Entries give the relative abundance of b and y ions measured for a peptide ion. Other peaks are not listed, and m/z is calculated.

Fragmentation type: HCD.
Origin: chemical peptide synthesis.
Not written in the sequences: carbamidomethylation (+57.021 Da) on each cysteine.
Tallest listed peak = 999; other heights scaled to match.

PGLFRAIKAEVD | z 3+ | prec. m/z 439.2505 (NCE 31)
134.0448 340 y1
155.0815 240 b2
233.1132 280 y2
268.1656 60 b3
286.1712 30 b5++
321.6897 40 b6++
362.1558 20 y3
378.2318 180 b7++
433.1929 20 y4
442.2793 160 b8++
477.7978 290 b9++
524.7929 110 y9++
542.3191 619 b10++
561.2878 40 y5
571.3351 40 b5
581.3350 180 y10++
591.8533 70 b11++
609.8457 999 y11++
642.3722 60 b6
755.4563 190 b7
883.5512 60 b8
954.5883 20 b9

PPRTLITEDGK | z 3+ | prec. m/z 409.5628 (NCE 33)
147.1128 280 y1
176.1106 10 b3++
195.1128 20 b2
204.1343 999 y2
226.6344 80 b4++
275.1294 10 y5++
283.1765 140 b5++
319.1612 320 y3
339.7185 50 b6++
351.2139 40 b3
388.2134 10 y7++
390.2423 40 b7++
448.2038 110 y4
452.2616 50 b4
454.7636 30 b8++
512.2771 70 b9++
516.7878 20 y9++
549.2515 290 y5
565.3142 969 y10++
662.3356 60 y6
678.4297 130 b6
779.4774 30 b7
876.4673 30 y8

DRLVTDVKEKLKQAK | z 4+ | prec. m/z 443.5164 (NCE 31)
147.1128 369 y1
218.1499 61 y2
294.1974 15 y5++
324.8782 31 y8+++
346.2085 61 y3
357.9010 999 y9+++
385.2194 77 b3
396.2433 31 y10+++
422.7662 200 y7++
474.3035 108 y4
475.9523 31 b12+++
486.8137 461 y8++
518.6385 353 b13+++
528.7878 31 b9++
536.3478 338 y9++
542.3176 61 b14+++
585.3355 31 b5
587.3875 123 y5
592.8353 15 b10++
593.8613 92 y10++
700.3624 615 b6
713.4248 77 b12++
715.4825 92 y6
799.4308 31 b7
844.5251 77 y7

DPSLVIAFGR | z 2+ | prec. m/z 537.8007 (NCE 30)
175.1190 20 y1
213.0870 180 b2
232.1404 50 y2
300.1190 380 b3
379.2088 140 y3
413.2031 190 b4
450.2459 420 y4
480.2873 90 y9++
512.2715 240 b5
563.3300 999 y5
625.3555 30 b6
662.3984 979 y6
696.3926 10 b7
775.4825 300 y7
862.5145 370 y8

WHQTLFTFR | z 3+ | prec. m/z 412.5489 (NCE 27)
175.1190 120 y1
212.1212 20 y3++
277.1295 50 b4++
285.6554 60 y4++
322.1874 170 y2
324.1455 210 b2
423.2350 629 y3
452.2041 100 b3
553.2518 330 b4
570.3035 999 y4
666.3358 120 b5
683.3875 30 y5